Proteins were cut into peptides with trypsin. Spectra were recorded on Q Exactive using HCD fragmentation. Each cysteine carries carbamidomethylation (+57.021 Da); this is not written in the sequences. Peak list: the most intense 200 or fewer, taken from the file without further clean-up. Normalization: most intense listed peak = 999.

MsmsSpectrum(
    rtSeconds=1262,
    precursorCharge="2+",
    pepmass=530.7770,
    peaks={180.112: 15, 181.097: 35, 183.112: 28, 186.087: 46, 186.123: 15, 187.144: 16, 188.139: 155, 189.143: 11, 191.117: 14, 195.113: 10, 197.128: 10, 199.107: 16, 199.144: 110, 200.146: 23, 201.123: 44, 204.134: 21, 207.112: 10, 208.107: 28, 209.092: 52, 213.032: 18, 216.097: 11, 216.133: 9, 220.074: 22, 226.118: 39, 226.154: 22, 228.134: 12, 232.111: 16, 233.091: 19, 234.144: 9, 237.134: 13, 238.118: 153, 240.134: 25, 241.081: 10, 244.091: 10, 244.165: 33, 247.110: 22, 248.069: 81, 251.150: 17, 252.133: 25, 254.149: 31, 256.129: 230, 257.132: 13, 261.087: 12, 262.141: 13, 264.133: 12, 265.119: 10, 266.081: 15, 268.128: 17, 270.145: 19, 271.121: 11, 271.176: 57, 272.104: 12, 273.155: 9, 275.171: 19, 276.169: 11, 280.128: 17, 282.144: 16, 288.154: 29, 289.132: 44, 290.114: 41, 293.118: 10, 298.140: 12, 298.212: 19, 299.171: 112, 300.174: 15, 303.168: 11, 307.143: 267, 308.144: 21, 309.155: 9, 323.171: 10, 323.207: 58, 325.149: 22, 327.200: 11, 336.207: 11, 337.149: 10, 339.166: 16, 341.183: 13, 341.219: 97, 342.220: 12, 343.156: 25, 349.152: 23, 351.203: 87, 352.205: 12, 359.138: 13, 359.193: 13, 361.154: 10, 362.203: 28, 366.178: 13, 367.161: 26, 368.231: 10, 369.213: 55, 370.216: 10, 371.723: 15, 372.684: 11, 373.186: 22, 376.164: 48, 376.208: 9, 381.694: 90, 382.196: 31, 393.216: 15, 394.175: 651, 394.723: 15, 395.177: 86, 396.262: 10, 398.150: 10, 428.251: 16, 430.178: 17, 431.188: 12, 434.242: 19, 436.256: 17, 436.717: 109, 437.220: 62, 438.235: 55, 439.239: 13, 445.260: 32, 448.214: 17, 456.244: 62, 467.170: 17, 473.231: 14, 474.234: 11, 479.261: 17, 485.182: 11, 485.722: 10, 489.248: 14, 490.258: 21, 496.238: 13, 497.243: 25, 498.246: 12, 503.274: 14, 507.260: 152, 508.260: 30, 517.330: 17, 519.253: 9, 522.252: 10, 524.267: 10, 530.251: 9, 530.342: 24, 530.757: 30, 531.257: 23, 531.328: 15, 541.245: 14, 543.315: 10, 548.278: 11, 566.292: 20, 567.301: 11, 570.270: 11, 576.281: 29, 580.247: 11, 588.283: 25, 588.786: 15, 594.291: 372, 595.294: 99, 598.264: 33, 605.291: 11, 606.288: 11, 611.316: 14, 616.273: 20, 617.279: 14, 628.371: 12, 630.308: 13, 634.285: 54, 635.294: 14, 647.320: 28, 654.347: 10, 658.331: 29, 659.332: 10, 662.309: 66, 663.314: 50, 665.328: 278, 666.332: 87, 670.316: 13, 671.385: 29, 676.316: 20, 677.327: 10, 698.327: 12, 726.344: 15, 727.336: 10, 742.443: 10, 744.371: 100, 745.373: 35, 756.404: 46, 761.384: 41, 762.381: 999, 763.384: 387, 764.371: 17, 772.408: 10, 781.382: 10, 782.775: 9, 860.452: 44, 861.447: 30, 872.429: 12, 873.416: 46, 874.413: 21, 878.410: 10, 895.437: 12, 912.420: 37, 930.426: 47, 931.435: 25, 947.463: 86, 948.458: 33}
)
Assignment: IGQPASISCK
Match confidence: 99%
Elemental formula: C44H77N13O15S; Calculated monoisotopic mass: 1059.5383 Da; Precursor mass error: +1.1 ppm; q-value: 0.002; Observed mass: 1059.539 Da
Annotation:
183.112 → internal-SI-H2O
186.087 → internal-GQ
201.123 → internal-SI
220.074 → internal-SC-CO
226.118 → internal-QP
238.118 → internal-PAS-H2O
248.069 → internal-SC
256.129 → internal-PAS
257.132 → internal-PAS isotope
270.145 → internal-SIS-H2O
271.176 → a3
282.144 → b3-NH3
288.154 → internal-SIS
289.132 → y2-H2O
290.114 → y2-NH3
299.171 → b3
300.174 → b3 isotope
307.143 → y2
308.144 → y2 isotope
359.193 → internal-ASIS
361.154 → internal-ISC
369.213 → internal-PASI
370.216 → internal-PASI isotope
376.164 → y3-H2O
381.694 → y7++
382.196 → y7++ isotope
394.175 → y3
395.177 → y3 isotope
436.717 → y8-H2O++
437.220 → y8-H2O++ isotope
456.244 → internal-PASIS
489.248 → y4-H2O
507.260 → y4
508.260 → y4 isotope
576.281 → y5-H2O
594.291 → y5
595.294 → y5 isotope
616.273 → internal-PASISC
617.279 → internal-PASISC isotope
647.320 → y6-H2O
665.328 → y6
666.332 → y6 isotope
744.371 → y7-H2O
745.373 → y7-H2O isotope
762.381 → y7
763.384 → y7 isotope
872.429 → y8-H2O
873.416 → y8-NH3
874.413 → y8-NH3 isotope
930.426 → y9-NH3
931.435 → y9-NH3 isotope
947.463 → y9
948.458 → y9 isotope